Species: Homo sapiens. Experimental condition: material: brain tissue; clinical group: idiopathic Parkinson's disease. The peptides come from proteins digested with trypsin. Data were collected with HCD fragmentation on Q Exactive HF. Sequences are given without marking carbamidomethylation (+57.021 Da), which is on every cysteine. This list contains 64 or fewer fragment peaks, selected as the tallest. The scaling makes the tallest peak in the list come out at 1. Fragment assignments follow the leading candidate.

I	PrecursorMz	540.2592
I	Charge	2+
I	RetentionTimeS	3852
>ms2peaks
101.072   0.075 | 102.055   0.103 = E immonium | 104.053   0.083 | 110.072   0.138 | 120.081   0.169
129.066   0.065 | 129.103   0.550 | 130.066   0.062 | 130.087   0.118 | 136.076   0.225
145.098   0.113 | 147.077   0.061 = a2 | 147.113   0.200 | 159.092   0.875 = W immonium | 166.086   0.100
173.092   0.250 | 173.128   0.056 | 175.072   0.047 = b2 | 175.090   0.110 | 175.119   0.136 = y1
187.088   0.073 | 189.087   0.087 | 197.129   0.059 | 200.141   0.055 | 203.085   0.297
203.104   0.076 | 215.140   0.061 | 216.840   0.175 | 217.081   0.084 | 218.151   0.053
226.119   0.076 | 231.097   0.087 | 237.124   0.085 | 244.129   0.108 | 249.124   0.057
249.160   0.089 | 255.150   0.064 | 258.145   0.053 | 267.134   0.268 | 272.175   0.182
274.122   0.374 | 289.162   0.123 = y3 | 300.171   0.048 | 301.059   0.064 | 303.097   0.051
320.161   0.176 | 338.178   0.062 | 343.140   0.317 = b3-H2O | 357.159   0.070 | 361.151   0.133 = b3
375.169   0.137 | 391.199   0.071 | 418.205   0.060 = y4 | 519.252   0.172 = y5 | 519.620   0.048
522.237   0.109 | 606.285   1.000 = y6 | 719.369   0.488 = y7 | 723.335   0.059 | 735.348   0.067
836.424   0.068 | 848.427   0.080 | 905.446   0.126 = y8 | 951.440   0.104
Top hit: SSWLSTEGGR (very strong, 99%)
Error: -0.5 ppm; Intensity explained: 38%; Bonds covered: 7 of 9; From protein: Rab11 family-interacting protein 5 (RAB11FIP5, Q9BXF6); Protein's organism: Homo sapiens; Neutral mass: 1078.504 Da